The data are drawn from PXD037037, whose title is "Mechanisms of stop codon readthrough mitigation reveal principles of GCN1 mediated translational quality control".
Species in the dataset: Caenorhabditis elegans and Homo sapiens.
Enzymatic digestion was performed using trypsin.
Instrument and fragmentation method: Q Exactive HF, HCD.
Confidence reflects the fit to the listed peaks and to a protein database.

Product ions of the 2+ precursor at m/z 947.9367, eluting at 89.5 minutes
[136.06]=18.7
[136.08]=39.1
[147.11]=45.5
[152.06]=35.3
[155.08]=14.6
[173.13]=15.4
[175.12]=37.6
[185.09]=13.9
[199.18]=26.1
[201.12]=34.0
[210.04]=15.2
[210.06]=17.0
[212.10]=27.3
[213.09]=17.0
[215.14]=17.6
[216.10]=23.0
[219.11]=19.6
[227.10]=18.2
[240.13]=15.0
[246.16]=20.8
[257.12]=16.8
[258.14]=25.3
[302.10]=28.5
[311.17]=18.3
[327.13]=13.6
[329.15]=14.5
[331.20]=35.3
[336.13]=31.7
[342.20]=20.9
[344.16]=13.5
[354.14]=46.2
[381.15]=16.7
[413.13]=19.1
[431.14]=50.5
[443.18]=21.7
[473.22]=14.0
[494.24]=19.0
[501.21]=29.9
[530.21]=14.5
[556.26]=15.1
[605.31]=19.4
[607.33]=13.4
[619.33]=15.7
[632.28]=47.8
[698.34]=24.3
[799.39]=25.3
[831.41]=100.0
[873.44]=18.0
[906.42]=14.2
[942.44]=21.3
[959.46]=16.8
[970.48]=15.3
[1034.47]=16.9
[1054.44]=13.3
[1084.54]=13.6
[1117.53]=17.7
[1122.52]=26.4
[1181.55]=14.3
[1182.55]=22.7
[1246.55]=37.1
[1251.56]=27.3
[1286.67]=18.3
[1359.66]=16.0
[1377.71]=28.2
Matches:
  SQQQLEQM(ox)TADLAMER | 90%
Modifications: oxidation on M8; Intensity explained: 11%; Species: Caenorhabditis elegans; Precursor neutral mass: 1893.859 Da
Fragment annotation:
* 175.12 = y1+
* 216.10 = b2+
* 327.13 = b3-NH3+
* 344.16 = b3+
* 619.33 = y5+
* 906.42 = y8+
* 1117.53 = y10-CH4SO+
* 1181.55 = y10+
* 1359.66 = y12-CH4SO+